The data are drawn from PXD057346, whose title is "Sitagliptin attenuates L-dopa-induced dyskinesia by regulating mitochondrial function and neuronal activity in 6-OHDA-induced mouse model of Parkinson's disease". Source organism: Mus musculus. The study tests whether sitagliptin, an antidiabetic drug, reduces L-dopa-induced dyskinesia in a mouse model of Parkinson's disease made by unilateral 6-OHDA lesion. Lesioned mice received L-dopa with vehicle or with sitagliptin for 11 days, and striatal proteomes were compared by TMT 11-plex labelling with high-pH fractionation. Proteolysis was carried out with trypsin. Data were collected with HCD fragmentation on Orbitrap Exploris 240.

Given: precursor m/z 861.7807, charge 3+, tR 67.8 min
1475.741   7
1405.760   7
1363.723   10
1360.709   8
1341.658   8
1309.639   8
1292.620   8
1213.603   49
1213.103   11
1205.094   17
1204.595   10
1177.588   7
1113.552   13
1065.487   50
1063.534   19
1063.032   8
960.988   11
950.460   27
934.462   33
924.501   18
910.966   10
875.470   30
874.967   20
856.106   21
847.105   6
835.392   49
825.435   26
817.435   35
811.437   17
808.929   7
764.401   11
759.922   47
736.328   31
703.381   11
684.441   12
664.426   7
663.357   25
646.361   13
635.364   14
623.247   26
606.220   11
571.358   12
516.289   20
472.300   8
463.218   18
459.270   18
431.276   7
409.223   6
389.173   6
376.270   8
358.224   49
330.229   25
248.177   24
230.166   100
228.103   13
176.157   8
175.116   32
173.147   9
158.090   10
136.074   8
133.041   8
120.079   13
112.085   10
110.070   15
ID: [TMT6plex]-QTGFTADDINK[TMT6plex]VVLC[Carbamidomethyl]GGSSR
Match confidence: 99%
Mods: a TMT 6/10/11-plex tag on the N-terminus, a TMT 6/10/11-plex tag on K11 and carbamidomethylation on C15
Matched intensity: 76%
Cleavages seen: 15 of 19
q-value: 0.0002
Taxon: Mus musculus
Measured neutral mass: 2582.320 Da
Peak assignments: immonium R-NH3 (112.085) | immonium F (120.079) | immonium C(cam) (133.041) | y1-NH3 (158.090) | y1 (175.116) | cleaved tag (230.166) | a1 (330.229) | b1 (358.224) | y4-NH3 (389.173) | a2 (431.276) | b2 (459.270) | y5 (463.218) | internal NK[TMT6plex] (472.300) | b3 (516.289) | y6-NH3 (606.220) | y6 (623.247) | a4 (635.364) | y10 2+ (646.361) | b4 (663.357) | y11 2+ (703.381) | y7 (736.328) | y12 2+ (759.922) | b5 (764.401) | y13-NH3 2+ (808.929) | y13 2+ (817.435) | b11 2+ (825.435) | y8 (835.392) | parent-NH3 3+ (856.106) | b12 2+ (874.967) | b12 2+ M+1 (875.470) | b13 2+ (924.501) | y9 (934.462) | b7 (950.460) | y16 2+ (960.988) | y18 2+ (1063.032) | y18 2+ M+1 (1063.534) | b8 (1065.487) | y19 2+ (1113.552) | b10 (1292.620) | y11 (1405.760)